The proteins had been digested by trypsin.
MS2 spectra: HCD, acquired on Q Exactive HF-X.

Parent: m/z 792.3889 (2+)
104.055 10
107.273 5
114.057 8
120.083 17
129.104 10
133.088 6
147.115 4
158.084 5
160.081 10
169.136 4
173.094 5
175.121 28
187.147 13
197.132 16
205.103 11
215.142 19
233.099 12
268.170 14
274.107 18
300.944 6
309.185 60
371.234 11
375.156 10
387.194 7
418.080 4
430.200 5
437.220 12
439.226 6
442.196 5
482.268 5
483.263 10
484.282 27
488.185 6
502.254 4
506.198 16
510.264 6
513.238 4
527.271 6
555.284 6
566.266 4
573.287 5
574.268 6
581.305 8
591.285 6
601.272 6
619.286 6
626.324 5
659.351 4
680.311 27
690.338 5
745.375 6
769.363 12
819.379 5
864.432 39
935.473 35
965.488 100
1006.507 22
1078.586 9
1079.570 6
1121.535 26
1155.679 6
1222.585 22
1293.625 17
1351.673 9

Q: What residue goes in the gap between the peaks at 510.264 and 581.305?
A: The separation is 71.041, consistent with alanine (A) at residue mass 71.037.

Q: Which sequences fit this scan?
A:
  MTSGEIPVGMAAYEK (confidence 0.99)

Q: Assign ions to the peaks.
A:
y_1: 147.12
y_3: 439.23
y_4: 510.26
y_5: 581.31
y_7: 769.36
y_9: 965.49
y_10: 1078.59
y_13: 1351.67
b_2: 233.10
b_5: 506.20
b_6: 619.29
y_1-H2O: 129.10
b_5-H2O: 488.19
b_6-H2O: 601.27
a_2: 205.10
int SGE: 274.11
int TSGE: 375.16
int SGEI: 387.19
int PVGMAA: 527.27
imm M: 104.06